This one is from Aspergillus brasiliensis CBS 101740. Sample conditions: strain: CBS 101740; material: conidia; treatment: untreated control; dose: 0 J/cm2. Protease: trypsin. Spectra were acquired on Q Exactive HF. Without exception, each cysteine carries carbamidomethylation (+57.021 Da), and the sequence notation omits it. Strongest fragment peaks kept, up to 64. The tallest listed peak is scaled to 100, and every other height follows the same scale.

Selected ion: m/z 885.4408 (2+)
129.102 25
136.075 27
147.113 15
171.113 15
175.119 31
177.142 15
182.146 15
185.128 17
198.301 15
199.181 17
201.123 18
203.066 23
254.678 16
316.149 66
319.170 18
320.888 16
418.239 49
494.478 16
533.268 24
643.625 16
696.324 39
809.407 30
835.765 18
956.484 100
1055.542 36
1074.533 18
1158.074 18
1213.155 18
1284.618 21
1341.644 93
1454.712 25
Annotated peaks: 175.12 [y1], 319.17 [y3], 418.24 [y4], 533.27 [y5], 696.32 [y6], 809.41 [y7], 956.48 [y8], 1055.54 [y9], 1284.62 [y11], 1341.64 [y12], 1454.71 [y13], 203.07 [b2], 316.15 [b3], 1074.53 [b10], 171.11 [IG internal], 136.08 [immonium Y]
Ranking:
1) SDLIGNDVFLYDVGSR, 0.99
PTMs: none
Error: +2.2 ppm
Source protein: Gelsolin-like domain-containing protein (ASPBRDRAFT_124819, A0A1L9UKH8)
Position in protein: 315-330
Order taken from the database: S1-D2, N6-D7, G14-S15